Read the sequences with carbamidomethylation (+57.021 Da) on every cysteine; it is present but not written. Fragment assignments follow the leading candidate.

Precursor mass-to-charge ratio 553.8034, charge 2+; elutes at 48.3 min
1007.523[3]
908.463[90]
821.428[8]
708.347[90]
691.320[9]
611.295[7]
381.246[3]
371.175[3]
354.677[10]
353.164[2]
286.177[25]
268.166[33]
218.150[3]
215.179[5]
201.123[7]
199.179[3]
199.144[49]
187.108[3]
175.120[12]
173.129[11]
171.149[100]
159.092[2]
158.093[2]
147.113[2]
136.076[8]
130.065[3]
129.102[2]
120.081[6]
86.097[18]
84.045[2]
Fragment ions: 175.120: y1 +R | 611.295: y4 +SWY | 708.347: y5 +P | 354.677: y5 2+ | 821.428: y6 +L | 908.463: y7 +S | 1007.523: y8 +V | 199.144: b2 +VV | 286.177: b3 +S | 158.093: y1-NH3 | 691.320: y5-NH3 | 268.166: b3-H2O | 381.246: b4-H2O | 171.149: a2 | 173.129: internal-SL-CO | 187.108: internal-VS | 201.123: internal-SL | 86.097: Imm-L/I | 136.076: Imm-Y | 159.092: Imm-W
Possible sequences:
- VVSLPSWYR: confident
Modifications: none
Error: +0.2 ppm
Intensity explained: 94%
Order taken from the database: S6-Y8

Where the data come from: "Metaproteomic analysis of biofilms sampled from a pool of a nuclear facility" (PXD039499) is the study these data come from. The sample: organism: biofilm bacterial community (Sphingomonas, Caulobacter, Acidovorax); material: biofilm scraped from pool wall; setting: storage pool for radioactive materials in a nuclear facility. The protein sample was treated with trypsin for digestion. Source instrument: Q Exactive HF.